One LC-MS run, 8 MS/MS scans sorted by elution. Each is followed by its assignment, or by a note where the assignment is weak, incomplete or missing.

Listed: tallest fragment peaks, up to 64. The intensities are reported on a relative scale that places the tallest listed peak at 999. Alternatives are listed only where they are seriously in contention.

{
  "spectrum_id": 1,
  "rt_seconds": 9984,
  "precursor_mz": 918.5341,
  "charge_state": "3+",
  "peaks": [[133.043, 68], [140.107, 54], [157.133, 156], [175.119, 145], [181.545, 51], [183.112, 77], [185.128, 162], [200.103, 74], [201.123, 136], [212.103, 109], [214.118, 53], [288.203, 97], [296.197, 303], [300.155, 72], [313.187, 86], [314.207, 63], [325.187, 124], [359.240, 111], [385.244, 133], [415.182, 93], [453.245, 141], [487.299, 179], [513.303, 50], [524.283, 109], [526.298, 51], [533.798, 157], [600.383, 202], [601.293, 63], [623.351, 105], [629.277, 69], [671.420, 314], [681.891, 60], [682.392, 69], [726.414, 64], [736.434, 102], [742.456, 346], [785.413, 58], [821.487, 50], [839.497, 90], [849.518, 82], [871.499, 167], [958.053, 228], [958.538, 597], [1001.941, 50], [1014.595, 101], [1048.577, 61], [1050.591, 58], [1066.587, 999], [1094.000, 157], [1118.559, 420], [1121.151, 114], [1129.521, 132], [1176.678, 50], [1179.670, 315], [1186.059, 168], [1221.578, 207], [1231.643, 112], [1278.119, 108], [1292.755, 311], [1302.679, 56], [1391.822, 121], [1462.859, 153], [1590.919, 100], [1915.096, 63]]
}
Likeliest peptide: VTIAQGGVLPNIQAVLLPK(+56.03)K(+56.03)TESHK [0.85]
Ion assignments: 601.293 y5, 785.413 y6, 1066.587 y8, 533.798 y8^2, 1179.670 y9, 1292.755 y10, 1391.822 y11, 1462.859 y12, 1590.919 y13, 1915.096 y16, 958.053 y16^2, 1014.595 y17^2, 1121.151 y20^2, 201.123 b2, 314.207 b3, 385.244 b4, 513.303 b5, 726.414 b8, 839.497 b9, 1050.591 b11, 1048.577 y8-H2O, 183.112 b2-H2O, 296.197 b3-H2O, 821.487 b9-H2O, 157.133 int(IA-CO), 185.128 int(IA), 200.103 int(AQ), 212.103 int(PN), 214.118 int(GGV), 313.187 int(IAQ), 325.187 int(LPN), 453.245 int(PNIQ), 524.283 int(PNIQA), 623.351 int(PNIQAV)

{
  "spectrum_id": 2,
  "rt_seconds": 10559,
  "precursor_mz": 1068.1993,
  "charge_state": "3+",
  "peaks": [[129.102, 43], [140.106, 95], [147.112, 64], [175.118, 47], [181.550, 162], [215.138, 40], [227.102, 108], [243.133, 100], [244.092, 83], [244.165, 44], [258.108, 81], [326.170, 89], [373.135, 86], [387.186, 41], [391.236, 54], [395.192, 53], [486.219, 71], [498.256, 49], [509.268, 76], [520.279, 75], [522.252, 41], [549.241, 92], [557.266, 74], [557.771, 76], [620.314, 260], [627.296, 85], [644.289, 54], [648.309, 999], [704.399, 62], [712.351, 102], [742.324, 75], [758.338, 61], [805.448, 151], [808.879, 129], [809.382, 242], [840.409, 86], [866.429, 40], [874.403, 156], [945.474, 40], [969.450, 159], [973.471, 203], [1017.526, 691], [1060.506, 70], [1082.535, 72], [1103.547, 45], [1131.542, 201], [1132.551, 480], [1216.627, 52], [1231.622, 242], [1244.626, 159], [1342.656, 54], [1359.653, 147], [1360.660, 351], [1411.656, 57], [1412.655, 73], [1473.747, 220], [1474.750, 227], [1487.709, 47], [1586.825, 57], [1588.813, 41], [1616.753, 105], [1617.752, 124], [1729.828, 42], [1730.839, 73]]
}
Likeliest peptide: RDNYVPEVSALDQEIIEVDPDTK(+56.03)EMLK [0.90]
Ion assignments: 147.112 y1, 391.236 y3, 520.279 y4, 704.399 y5, 805.448 y6, 1017.526 y8, 509.268 y8^2, 1132.551 y9, 1231.622 y10, 1360.660 y11, 1473.747 y12, 1586.825 y13, 549.241 b4, 648.309 b5, 874.403 b7, 973.471 b8, 1060.506 b9, 1131.542 b10, 1244.626 b11, 1359.653 b12, 1487.709 b13, 1616.753 b14, 808.879 b14^2, 1729.828 b15, 129.102 y1-H2O, 1342.656 y11-H2O, 557.266 b10-H2O^2, 620.314 a5, 945.474 a8, 1103.547 a10, 1216.627 a11, 215.138 int(EI-CO), 227.102 int(PE), 243.133 int(EI), 244.092 int(DQ), 258.108 int(QE), 326.170 int(VPE), 373.135 int(DQE), 387.186 int(EVSA), 486.219 int(LDQE), 498.256 int(PDTK(+56.03)), 627.296 int(PDTK(+56.03)E), 758.338 int(PDTK(+56.03)EM), 557.771 b10-H2O^2+i, 809.382 b14^2+i, 1474.750 y12+i, 1617.752 b14+i, 1730.839 b15+i

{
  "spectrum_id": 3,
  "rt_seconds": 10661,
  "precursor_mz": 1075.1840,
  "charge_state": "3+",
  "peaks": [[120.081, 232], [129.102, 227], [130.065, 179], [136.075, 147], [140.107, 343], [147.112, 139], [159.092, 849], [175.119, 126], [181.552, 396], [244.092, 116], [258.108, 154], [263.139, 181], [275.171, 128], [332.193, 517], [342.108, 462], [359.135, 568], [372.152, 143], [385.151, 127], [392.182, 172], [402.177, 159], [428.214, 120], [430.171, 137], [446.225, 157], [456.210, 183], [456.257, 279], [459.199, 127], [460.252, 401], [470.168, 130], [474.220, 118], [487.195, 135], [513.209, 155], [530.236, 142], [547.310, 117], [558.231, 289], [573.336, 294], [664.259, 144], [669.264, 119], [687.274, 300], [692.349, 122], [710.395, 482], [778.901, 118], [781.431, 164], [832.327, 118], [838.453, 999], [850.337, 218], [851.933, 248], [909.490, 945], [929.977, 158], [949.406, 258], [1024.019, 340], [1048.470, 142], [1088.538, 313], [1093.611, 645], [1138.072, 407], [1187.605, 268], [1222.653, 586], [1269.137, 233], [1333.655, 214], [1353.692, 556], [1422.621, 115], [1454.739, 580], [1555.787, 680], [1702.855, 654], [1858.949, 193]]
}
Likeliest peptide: WGDAGAEYVVESTGVFTTMEK(+56.03)AGAHLQGGAK [0.90]
Ion assignments: 147.112 y1, 275.171 y3, 332.193 y4, 460.252 y5, 573.336 y6, 710.395 y7, 781.431 y8, 838.453 y9, 909.490 y10, 1093.611 y11, 547.310 y11^2, 1222.653 y12, 1353.692 y13, 1454.739 y14, 1555.787 y15, 1702.855 y16, 851.933 y16^2, 1858.949 y18, 929.977 y18^2, 1024.019 y20^2, 1088.538 y21^2, 1138.072 y22^2, 1187.605 y23^2, 1269.137 y24^2, 1333.655 y25^2, 359.135 b3, 430.171 b4, 487.195 b5, 558.231 b6, 687.274 b7, 850.337 b8, 949.406 b9, 1048.470 b10, 1422.621 b14, 129.102 y1-H2O, 669.264 b7-H2O, 832.327 b8-H2O, 402.177 a4, 459.199 a5, 530.236 a6, 244.092 int(GDA), 258.108 int(GAE), 263.139 int(YV), 392.182 int(EYV), 120.081 imm. F, 136.075 imm. Y, 159.092 imm. W

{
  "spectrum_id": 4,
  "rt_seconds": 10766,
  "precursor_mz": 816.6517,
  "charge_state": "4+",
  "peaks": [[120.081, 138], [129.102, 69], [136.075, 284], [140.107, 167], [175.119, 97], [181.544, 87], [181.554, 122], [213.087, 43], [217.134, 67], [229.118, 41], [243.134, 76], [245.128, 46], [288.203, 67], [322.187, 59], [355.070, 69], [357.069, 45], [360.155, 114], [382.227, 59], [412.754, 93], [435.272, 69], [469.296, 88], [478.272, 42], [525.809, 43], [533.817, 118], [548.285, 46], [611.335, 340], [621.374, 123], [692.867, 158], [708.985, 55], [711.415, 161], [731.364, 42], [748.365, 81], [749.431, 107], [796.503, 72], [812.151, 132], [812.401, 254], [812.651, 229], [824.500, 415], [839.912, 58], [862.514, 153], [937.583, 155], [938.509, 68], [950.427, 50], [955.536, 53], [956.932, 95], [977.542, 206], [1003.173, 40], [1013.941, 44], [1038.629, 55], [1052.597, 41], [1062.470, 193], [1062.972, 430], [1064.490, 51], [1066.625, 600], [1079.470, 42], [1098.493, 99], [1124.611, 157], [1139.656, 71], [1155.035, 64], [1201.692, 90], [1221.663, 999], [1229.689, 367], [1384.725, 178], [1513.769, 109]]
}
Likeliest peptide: QEK(+56.03)RPLFLAPDFDRWLDESDAEMELR picked at isotope +1 [0.40]
Ion assignments: 175.119 y1, 288.203 y2, 548.285 y4, 748.365 y6, 950.427 y8, 1079.470 y9, 1013.941 y16^2, 1062.470 y17^2, 955.536 b7, 478.272 b7^2, 1139.656 b9, 938.509 b7-NH3, 525.809 b8-H2O^2, 812.151 prec-NH3^4, 120.081 imm. F, 812.401 prec-NH3^4+i, 812.651 prec-NH3^4+2i, 1062.972 y17^2+i

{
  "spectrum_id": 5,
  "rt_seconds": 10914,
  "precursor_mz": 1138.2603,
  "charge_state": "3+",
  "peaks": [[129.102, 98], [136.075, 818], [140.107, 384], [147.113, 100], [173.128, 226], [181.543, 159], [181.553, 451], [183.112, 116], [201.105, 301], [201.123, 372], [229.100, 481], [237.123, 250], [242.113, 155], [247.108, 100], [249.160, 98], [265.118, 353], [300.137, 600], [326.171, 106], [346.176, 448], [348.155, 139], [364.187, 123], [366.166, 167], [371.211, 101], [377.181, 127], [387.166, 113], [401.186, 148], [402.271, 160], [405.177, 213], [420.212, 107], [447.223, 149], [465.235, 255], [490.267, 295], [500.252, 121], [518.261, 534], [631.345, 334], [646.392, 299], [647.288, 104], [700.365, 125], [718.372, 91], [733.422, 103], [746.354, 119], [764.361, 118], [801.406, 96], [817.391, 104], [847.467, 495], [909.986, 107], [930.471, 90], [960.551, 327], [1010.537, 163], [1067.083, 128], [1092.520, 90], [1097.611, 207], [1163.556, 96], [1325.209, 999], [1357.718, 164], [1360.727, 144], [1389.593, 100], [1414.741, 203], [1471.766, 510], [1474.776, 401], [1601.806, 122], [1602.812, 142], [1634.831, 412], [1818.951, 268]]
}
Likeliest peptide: VTYTPMAPGSYLISIK(+56.03)YGGPYHIGGSPFK(+56.03)AK [0.90]
Ion assignments: 147.113 y1, 402.271 y3, 646.392 y5, 733.422 y6, 847.467 y8, 960.551 y9, 1097.611 y10, 1357.718 y12, 1414.741 y13, 1471.766 y14, 1634.831 y15, 1818.951 y16, 909.986 y16^2, 1325.209 y24^2, 1360.727 y25^2, 1474.776 y27^2, 201.123 b2, 364.187 b3, 465.235 b4, 764.361 b7, 129.102 y1-H2O, 183.112 b2-H2O, 346.176 b3-H2O, 447.223 b4-H2O, 746.354 b7-H2O, 173.128 a2, 201.105 int(PM-CO), 229.100 int(PM), 237.123 int(TY-CO), 242.113 int(PGS), 247.108 int(TY-H2O), 265.118 int(TY), 300.137 int(PMA), 348.155 int(TYT-H2O), 366.166 int(TYT), 401.186 int(TPMA), 405.177 int(PGSY), 518.261 int(PGSYL), 631.345 int(PGSYLI), 136.075 imm. Y

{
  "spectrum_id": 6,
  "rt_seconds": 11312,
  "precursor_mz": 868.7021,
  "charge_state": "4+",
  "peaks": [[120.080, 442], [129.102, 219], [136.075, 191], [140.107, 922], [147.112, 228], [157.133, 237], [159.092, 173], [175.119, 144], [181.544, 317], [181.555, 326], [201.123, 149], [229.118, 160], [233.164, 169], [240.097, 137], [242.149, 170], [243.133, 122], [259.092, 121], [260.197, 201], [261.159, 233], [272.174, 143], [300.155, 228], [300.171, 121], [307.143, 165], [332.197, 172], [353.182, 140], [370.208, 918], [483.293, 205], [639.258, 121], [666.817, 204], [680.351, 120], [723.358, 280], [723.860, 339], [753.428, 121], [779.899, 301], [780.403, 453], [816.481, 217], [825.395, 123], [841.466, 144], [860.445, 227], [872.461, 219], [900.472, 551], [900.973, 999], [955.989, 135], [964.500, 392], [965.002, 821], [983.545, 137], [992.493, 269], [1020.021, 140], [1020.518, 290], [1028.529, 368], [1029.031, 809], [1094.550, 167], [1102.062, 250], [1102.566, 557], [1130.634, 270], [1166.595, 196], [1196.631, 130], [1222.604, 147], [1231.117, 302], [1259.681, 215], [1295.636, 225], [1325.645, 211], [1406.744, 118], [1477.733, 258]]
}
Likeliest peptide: NAK(+56.03)ISSLLEEQFQQGK(+56.03)LLAC(+57.02)IASRPGQC(+57.02)GR [0.40]
Ion assignments: 175.119 y1, 666.817 y12^2, 723.358 y13^2, 779.899 y14^2, 900.472 y16^2, 964.500 y17^2, 1028.529 y18^2, 1102.062 y19^2, 370.208 b3, 483.293 b4, 242.149 b4^2, 955.989 y17-NH3^2, 1020.021 y18-NH3^2, 353.182 b3-NH3, 120.080 imm. F, 723.860 y13^2+i, 780.403 y14^2+i, 900.973 y16^2+i, 965.002 y17^2+i, 1020.518 y18-NH3^2+i, 1029.031 y18^2+i, 1102.566 y19^2+i

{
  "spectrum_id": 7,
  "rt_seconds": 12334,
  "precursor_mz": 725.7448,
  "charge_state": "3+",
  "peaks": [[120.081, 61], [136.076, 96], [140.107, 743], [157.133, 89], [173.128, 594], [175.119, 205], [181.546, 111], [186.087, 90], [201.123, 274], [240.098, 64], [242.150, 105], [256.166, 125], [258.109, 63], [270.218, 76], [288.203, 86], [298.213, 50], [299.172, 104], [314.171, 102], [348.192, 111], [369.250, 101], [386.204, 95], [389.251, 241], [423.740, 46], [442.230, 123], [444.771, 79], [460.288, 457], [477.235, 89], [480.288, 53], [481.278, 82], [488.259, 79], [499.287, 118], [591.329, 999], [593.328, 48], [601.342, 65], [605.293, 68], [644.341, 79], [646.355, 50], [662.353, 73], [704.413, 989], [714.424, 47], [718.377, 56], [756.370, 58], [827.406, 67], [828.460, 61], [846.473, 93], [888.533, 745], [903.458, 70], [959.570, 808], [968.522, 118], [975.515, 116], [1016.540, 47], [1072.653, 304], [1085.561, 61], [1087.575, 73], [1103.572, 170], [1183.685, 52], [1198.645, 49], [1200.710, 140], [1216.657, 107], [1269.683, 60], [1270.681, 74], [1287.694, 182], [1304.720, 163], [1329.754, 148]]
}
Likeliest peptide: TVGQLYK(+56.03)EQLAK(+56.03)LMATLR [0.90]
Ion assignments: 175.119 y1, 288.203 y2, 389.251 y3, 460.288 y4, 591.329 y5, 704.413 y6, 888.533 y7, 444.771 y7^2, 959.570 y8, 480.288 y8^2, 1072.653 y9, 1200.710 y10, 1329.754 y11, 201.123 b2, 386.204 b4, 499.287 b5, 662.353 b6, 846.473 b7, 423.740 b7^2, 975.515 b8, 488.259 b8^2, 1103.572 b9, 1216.657 b10, 1287.694 b11, 1183.685 y10-NH3, 481.278 b5-H2O, 828.460 b7-H2O, 1085.561 b9-H2O, 1198.645 b10-H2O, 1269.683 b11-H2O, 173.128 a2, 186.087 int(GQ), 240.098 int(EQ-H2O), 242.150 int(QL), 256.166 int(AK(+56.03)), 258.109 int(EQ), 270.218 int(K(+56.03)L-CO), 298.213 int(K(+56.03)L), 299.172 int(GQL), 314.171 int(K(+56.03)E), 348.192 int(YK(+56.03)), 369.250 int(LAK(+56.03)), 442.230 int(K(+56.03)EQ), 477.235 int(YK(+56.03)E), 605.293 int(YK(+56.03)EQ), 136.076 imm. Y, 1270.681 b11-H2O+i

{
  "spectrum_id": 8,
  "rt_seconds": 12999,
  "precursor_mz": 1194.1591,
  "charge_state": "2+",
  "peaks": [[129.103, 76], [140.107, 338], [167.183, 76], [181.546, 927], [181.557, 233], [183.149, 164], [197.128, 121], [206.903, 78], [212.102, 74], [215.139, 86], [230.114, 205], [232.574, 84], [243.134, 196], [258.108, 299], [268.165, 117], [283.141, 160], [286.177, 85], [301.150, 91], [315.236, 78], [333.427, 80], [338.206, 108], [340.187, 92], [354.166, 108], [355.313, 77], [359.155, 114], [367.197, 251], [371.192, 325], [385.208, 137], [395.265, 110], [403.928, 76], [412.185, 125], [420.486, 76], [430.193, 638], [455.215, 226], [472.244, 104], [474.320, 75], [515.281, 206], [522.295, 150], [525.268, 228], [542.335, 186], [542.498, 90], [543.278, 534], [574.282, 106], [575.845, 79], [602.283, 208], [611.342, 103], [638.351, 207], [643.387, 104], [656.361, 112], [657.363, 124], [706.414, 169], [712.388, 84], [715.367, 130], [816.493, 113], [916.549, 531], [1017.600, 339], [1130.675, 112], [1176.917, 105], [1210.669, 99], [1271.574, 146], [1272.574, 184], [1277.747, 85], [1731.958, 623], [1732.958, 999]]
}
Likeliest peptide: ATQELIPIEDFITPLK(+56.03)FLDK [0.90]
Ion assignments: 522.295 y4, 706.414 y5, 916.549 y7, 1017.600 y8, 1130.675 y9, 1277.747 y10, 1731.958 y14, 301.150 b3, 430.193 b4, 543.278 b5, 656.361 b6, 129.103 y1-H2O, 283.141 b3-H2O, 412.185 b4-H2O, 525.268 b5-H2O, 638.351 b6-H2O, 515.281 a5, 340.187 int(PIE), 359.155 int(TQE), 371.192 int(QEL), 395.265 int(PLK(+56.03)), 455.215 int(PIED), 542.335 int(PLK(+56.03)F), 602.283 int(PIEDF), 715.367 int(PIEDFI), 1732.958 y14+i

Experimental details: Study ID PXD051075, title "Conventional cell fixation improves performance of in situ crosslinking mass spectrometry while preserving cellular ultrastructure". The study covers Escherichia coli and Homo sapiens. Live, formaldehyde-fixed or fixed+permeabilized A549 cells labeled with 1 mM NHS ester for 30 min, Tris-quenched, formaldehyde reversed by boiling, SP3 cleanup, trypsin digest, C18 ZipTip; nanoLC C18 50 cm, Orbitrap Eclipse DDA stepped HCD. Conditions of this sample: strain: A549; material: cells; treatment: 4% formaldehyde fixation; dose: 1 mM labeling reagent; time: 30 min labeling; medium: Ham's F-12K with 10% FBS. Proteins were proteolysed with trypsin. Acquisition: HCD on Orbitrap Eclipse.